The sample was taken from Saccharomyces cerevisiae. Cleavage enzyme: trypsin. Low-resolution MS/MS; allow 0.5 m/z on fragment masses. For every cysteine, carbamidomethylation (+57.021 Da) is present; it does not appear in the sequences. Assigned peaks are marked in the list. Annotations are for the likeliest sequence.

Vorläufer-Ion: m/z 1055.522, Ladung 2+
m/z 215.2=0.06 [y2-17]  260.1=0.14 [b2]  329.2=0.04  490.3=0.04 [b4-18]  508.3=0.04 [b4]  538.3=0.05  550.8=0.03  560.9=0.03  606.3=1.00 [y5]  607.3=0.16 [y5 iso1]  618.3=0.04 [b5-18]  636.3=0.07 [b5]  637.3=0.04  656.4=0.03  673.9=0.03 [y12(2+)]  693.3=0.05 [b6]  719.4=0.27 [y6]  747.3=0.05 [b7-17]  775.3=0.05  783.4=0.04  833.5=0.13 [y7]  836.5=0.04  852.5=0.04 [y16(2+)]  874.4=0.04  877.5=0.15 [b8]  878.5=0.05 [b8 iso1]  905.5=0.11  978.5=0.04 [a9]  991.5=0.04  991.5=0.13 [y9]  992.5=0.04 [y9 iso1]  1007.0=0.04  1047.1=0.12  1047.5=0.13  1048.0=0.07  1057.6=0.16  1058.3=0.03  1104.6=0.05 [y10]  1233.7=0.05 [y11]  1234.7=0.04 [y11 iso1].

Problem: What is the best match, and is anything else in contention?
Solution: VCFTQGALEISANLPNYGR 99%

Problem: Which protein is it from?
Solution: Beta-glucan synthesis-associated protein KRE6 (KRE6, P32486), residues 402 to 420.

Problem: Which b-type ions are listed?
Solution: b2, b4, b5, b6 and b8.

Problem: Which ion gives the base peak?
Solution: The peak at m/z 606.3 is assigned to y5, which represents the last 5 residues (PNYGR), charge 1+.